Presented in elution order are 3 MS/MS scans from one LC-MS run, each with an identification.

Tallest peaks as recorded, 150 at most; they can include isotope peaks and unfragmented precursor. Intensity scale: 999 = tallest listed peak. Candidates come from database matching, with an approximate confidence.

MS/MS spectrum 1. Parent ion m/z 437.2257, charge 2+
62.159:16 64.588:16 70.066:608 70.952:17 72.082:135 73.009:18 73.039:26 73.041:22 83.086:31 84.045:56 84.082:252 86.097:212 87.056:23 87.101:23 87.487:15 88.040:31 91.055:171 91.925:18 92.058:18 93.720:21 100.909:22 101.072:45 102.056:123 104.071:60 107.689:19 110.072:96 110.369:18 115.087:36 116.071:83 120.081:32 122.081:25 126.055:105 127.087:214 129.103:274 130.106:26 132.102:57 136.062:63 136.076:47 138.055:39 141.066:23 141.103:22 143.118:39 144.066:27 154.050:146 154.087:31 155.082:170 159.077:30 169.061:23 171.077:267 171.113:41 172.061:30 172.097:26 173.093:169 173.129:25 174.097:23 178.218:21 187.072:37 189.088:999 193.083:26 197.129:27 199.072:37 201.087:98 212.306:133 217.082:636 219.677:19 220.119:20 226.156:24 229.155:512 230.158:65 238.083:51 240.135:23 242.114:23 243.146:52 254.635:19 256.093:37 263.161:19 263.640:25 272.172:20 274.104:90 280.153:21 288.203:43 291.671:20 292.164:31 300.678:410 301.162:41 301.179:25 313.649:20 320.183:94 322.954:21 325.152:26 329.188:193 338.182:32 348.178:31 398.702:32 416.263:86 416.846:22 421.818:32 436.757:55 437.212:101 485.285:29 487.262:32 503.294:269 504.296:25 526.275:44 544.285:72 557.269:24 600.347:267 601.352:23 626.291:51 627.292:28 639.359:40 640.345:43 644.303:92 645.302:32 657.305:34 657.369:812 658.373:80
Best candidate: SEGPSQRL (prob. 0.99)
Fragment annotation: 70.066: immonium P, 84.045: immonium E-18, 86.097: immonium L/I, 87.101: immonium L/I 13C, 101.072: immonium Q, 102.056: immonium E, 127.087: internal-GP-28, 132.102: y1, 155.082: internal-GP, 159.077: internal-EG-28, 169.061: internal-EG-18, 187.072: internal-EG, 189.088: a2, 199.072: b2-18, 217.082: b2, 242.114: internal-GPS, 243.146: y4-18^2+, 256.093: b3-18, 274.104: b3, 288.203: y2, 291.671: y5-18^2+, 292.164: y5-17^2+, 300.678: y5^2+, 301.179: y5^2+ 13C, 320.183: y6-18^2+, 329.188: y6^2+, 416.263: y3, 485.285: y4-18, 503.294: y4, 504.296: y4 13C, 600.347: y5, 601.352: y5 13C, 639.359: y6-18, 640.345: y6-17, 657.369: y6, 658.373: y6 13C

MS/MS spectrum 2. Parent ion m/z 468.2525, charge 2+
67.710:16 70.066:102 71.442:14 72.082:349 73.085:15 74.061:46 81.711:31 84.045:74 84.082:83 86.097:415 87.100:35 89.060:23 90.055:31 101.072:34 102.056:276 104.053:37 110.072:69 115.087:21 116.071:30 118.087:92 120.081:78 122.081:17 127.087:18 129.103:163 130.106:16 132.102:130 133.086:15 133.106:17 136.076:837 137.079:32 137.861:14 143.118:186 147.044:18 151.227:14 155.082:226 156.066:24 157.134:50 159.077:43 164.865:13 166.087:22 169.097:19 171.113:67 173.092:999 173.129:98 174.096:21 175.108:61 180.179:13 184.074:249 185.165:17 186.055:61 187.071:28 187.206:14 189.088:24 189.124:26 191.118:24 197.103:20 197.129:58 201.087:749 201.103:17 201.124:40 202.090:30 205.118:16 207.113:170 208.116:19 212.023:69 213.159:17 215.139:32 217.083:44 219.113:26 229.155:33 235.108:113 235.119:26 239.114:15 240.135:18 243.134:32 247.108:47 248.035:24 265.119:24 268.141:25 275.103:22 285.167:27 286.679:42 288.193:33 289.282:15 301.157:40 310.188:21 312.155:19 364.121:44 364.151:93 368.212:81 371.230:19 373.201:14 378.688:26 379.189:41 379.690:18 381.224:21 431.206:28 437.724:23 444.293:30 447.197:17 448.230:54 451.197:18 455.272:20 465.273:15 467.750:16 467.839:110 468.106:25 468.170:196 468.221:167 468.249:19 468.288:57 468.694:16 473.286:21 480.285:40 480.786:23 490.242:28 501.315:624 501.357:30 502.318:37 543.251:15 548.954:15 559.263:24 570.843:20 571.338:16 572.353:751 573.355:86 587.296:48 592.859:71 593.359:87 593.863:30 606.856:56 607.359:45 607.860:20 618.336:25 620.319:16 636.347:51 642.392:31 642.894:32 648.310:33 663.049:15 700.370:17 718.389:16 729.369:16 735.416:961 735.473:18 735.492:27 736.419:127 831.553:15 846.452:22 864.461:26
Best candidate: AEYAGRLGV (prob. 0.99)
Fragment annotation: 72.082: immonium V, 73.085: immonium V 13C, 84.045: immonium E-18, 86.097: immonium L/I, 87.100: immonium L/I 13C, 102.056: immonium E, 118.087: y1, 136.076: immonium Y, 137.079: immonium Y 13C, 143.118: internal-LG-28, 171.113: internal-LG, 173.092: a2, 174.096: a2 13C, 175.108: y2, 201.087: b2, 202.090: b2 13C, 207.113: internal-YA-28, 208.116: internal-YA-28 13C, 235.108: internal-YA, 285.167: internal-AGR, 286.679: y6^2+, 288.193: y3, 364.151: b3, 368.212: y7^2+, 444.293: y4, 448.230: internal-YAGR, 468.249: parent^2+, 501.315: y5, 502.318: y5 13C, 572.353: y6, 573.355: y6 13C, 620.319: a6, 648.310: b6, 718.389: y7-17, 735.416: y7, 736.419: y7 13C, 846.452: y8-18, 864.461: y8

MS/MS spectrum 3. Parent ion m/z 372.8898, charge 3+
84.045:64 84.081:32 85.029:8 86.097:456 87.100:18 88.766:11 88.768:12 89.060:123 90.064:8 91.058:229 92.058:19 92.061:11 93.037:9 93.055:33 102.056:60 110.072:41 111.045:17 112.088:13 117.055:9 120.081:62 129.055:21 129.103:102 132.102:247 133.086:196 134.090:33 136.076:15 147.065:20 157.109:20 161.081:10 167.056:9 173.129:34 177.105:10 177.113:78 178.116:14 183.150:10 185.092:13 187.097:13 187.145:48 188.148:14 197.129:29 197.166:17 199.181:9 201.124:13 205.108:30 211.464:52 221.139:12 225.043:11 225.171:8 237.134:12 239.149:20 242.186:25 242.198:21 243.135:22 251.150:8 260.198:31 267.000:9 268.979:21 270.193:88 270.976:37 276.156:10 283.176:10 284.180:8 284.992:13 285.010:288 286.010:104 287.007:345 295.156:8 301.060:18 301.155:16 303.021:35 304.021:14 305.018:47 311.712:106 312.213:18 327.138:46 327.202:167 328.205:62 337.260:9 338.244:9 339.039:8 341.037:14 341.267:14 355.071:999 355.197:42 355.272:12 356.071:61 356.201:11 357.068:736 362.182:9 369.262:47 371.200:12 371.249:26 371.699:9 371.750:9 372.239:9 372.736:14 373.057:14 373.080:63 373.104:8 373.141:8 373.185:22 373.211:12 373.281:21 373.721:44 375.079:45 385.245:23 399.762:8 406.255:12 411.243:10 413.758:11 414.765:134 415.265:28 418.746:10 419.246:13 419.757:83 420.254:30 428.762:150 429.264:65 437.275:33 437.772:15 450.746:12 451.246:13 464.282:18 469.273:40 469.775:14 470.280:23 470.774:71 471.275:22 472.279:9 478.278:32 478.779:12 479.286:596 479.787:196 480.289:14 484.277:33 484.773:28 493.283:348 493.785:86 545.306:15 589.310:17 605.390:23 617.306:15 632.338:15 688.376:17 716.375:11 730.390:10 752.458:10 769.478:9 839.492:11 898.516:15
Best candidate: RIVPRFSEL (prob. 0.99)
Fragment annotation: 84.045: immonium E-18, 86.097: immonium L/I, 87.100: immonium L/I 13C, 102.056: immonium E, 112.088: immonium R-17, 120.081: immonium F, 132.102: y1, 242.198: a2, 243.135: y2-18, 270.193: b2, 311.712: b5^2+, 312.213: b5^2+ 13C, 341.267: a3, 369.262: b3, 385.245: b6^2+, 419.757: b7-18^2+, 420.254: b7-18^2+ 13C, 428.762: b7^2+, 429.264: b7^2+ 13C, 484.277: b8-18^2+, 493.283: b8^2+, 493.785: b8^2+ 13C, 605.390: b5-17, 617.306: internal-PRFSE, 730.390: y6-18, 752.458: b6-17, 769.478: b6, 839.492: b7-17

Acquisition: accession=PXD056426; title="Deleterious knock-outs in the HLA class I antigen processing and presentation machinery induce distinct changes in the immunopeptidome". Organism of origin: Homo sapiens. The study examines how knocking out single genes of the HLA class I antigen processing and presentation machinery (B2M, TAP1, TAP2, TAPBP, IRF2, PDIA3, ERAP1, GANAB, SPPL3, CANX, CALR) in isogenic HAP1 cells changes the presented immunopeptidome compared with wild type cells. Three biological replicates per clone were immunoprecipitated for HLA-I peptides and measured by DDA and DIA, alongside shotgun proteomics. The analysis was done without digesting the sample with a protease. MS/MS on Q Exactive HF, fragmentation by HCD.